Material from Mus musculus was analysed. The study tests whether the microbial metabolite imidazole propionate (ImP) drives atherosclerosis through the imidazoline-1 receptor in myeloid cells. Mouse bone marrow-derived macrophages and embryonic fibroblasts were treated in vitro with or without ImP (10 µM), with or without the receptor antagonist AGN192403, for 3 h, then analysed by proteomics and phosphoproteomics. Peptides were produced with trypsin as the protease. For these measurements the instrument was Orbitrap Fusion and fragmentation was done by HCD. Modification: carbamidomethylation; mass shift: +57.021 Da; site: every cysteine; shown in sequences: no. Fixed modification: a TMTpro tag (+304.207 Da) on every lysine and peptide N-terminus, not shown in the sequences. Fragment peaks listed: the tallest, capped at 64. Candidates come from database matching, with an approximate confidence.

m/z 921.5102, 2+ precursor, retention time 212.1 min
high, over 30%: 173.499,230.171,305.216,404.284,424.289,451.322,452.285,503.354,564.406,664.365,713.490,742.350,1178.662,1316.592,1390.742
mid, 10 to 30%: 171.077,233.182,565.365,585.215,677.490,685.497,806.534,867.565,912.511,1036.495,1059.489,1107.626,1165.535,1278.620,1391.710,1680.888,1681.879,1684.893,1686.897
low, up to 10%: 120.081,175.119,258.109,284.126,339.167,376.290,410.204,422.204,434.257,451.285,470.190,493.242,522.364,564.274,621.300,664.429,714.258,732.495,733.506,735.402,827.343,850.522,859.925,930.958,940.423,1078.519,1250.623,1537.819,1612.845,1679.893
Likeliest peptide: FPDAGEDELLK
Posterior probability: 0.99
Calculated monoisotopic mass: 1841.0068 Da
Error: -0.5 ppm
Matched intensity: 51%
Taxon: Mus musculus
Residues the ladder does not order: P2-D3, G5-D7
Identified fragments: 120.081: Imm-F, 258.109: int(AGE), 284.126: int(PDA), 305.216: whole tag, 424.289: a1, 451.322: y1, 452.285: b1, 470.190: int(PDAGE), 564.406: y2, 585.215: int(PDAGED), 664.365: b3, 677.490: y3, 735.402: b4, 806.534: y4, 912.511: p-H2O²⁺, 1036.495: b7, 1107.626: y7, 1165.535: b8, 1178.662: y8, 1250.623: a9, 1278.620: b9, 1390.742: y10, 1391.710: b10